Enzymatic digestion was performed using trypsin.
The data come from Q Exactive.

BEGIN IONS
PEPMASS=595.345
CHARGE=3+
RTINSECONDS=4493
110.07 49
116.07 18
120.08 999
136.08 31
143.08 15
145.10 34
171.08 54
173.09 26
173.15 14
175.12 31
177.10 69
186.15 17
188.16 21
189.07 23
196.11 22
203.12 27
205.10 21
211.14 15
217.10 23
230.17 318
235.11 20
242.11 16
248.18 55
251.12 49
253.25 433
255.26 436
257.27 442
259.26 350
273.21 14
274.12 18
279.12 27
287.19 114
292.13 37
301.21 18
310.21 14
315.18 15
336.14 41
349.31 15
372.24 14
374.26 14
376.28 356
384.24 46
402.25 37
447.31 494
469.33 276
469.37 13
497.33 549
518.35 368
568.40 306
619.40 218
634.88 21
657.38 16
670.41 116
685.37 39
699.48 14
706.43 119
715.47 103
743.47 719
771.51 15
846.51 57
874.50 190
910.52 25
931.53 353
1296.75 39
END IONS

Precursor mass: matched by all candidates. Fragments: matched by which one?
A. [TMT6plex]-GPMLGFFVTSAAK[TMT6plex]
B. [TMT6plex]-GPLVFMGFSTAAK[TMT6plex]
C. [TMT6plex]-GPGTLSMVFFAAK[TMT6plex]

The answer is B. b and y ion matches: 6 for A, 12 for B and 5 for C.

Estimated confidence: 0.99
Fragment assignments: 120.08 -> immonium F; 143.08 -> internal AA; 145.10 -> internal TA-CO; 173.09 -> internal TA; 177.10 -> internal GF-CO; 189.07 -> internal MG; 205.10 -> internal GF; 211.14 -> internal PL; 217.10 -> internal FS-H2O; 230.17 -> tag ion; 235.11 -> internal FS; 251.12 -> internal FM-CO; 274.12 -> internal GFS-H2O; 279.12 -> internal FM; 287.19 -> b1; 292.13 -> internal GFS; 310.21 -> internal PLV; 336.14 -> internal FMG; 376.28 -> y1; 384.24 -> b2; 447.31 -> y2; 469.33 -> a3; 497.33 -> b3; 518.35 -> y3; 619.40 -> y4; 706.43 -> y5; 715.47 -> a5; 743.47 -> b5; 846.51 -> a6; 874.50 -> b6; 910.52 -> y7; 931.53 -> b7